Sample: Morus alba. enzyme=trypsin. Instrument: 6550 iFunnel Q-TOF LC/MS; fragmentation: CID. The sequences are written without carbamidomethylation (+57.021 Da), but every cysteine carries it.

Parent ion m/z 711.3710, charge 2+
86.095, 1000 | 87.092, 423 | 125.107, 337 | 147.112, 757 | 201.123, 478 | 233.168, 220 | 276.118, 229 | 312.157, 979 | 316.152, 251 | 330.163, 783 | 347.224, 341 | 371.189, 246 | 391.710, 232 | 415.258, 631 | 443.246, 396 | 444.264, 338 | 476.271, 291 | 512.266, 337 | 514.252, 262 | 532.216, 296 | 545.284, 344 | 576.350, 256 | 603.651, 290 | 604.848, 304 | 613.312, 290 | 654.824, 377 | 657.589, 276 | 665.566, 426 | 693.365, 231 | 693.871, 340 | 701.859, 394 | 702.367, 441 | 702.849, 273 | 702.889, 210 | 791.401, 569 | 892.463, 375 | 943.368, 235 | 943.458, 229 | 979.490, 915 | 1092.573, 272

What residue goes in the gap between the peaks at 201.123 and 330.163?
A difference of 129.040 is observed; it matches glutamate (E), residue mass 129.043.

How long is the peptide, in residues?
Its length is 13 residues.

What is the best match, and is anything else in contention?
LSELSTSEVESLK
Match confidence: near certain, 99%

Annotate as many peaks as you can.
147.112 [y(1)]; 347.224 [y(3)]; 476.271 [y(4)]; 791.401 [y(7)]; 892.463 [y(8)]; 979.490 [y(9)]; 1092.573 [y(10)]; 654.824 [y(12) 2+]; 201.123 [b(2)]; 330.163 [b(3)]; 443.246 [b(4)]; 312.157 [b(3)-H2O]; 512.266 [b(5)-H2O]; 613.312 [b(6)-H2O]; 702.367 [prec-H2O 2+]; 702.849 [prec-NH3 2+]; 276.118 [internal-STS]; 86.095 [imm. L/I]